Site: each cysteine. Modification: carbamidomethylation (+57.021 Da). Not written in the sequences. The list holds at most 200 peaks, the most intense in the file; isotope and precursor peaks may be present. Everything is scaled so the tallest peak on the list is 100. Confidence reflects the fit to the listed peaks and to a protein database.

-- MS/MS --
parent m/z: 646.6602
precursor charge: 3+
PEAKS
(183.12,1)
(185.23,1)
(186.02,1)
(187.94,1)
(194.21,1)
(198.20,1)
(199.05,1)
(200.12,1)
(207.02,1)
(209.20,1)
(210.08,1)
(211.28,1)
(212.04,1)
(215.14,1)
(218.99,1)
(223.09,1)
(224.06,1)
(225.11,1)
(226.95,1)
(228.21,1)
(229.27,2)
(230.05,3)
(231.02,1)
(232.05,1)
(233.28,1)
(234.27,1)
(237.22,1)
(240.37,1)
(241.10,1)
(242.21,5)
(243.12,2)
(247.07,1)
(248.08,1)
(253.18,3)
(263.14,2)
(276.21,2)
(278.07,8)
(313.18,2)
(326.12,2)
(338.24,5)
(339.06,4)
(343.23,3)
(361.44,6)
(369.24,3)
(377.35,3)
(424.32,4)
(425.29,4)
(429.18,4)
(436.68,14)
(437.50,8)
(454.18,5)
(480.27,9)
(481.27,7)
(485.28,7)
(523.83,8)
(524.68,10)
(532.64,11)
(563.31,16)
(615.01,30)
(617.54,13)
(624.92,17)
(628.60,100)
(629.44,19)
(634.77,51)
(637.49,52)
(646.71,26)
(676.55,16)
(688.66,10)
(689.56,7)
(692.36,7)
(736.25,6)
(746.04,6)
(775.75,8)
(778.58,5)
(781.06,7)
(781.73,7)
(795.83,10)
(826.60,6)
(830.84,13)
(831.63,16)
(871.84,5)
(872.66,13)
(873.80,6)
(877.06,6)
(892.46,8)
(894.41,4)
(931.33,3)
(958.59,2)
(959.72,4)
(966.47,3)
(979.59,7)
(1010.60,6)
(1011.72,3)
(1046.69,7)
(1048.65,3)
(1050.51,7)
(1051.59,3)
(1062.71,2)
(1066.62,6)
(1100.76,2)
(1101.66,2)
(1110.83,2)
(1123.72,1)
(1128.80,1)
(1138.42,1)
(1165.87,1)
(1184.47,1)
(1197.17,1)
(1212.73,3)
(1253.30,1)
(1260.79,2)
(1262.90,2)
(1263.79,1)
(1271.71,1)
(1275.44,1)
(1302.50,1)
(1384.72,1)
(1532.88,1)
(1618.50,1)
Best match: AGM(+15.99)SSNQSISSPVLDAVPR(+6.02) - 0.99
Chemical formula: C73[13C]6H134N24O30S
Calculated monoisotopic mass: 1936.9620 Da
Share of listed intensity explained: 29%
Cleavages seen: 11 of 18
Protein match: Serine/arginine repetitive matrix protein 2 (SRRM2, Q9UQ35)
Residues: 1394-1412
Fragment matches:
278.07  y2
377.35  y3
563.31  y5
676.55  y6
775.75  y7
872.66  y8
436.68  y8(2+)
959.72  y9
480.27  y9(2+)
1046.69  y10
523.83  y10(2+)
276.21  b3
692.36  b7
892.46  b9
979.59  b10
1066.62  b11
688.66  b14(2+)
746.04  b15(2+)
781.73  b16(2+)
830.84  b17(2+)
615.01  y12-H2O(2+)
873.80  y8 13C

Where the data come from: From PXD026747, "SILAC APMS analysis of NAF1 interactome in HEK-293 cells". The biological source of the sample is Homo sapiens. Sample conditions: strain: Flp-In T-REx 293; material: cells; time: 3 h induction. Digestion: trypsin. Instrument: LTQ Orbitrap Elite. Low-resolution MS/MS; allow 0.5 m/z on fragment masses.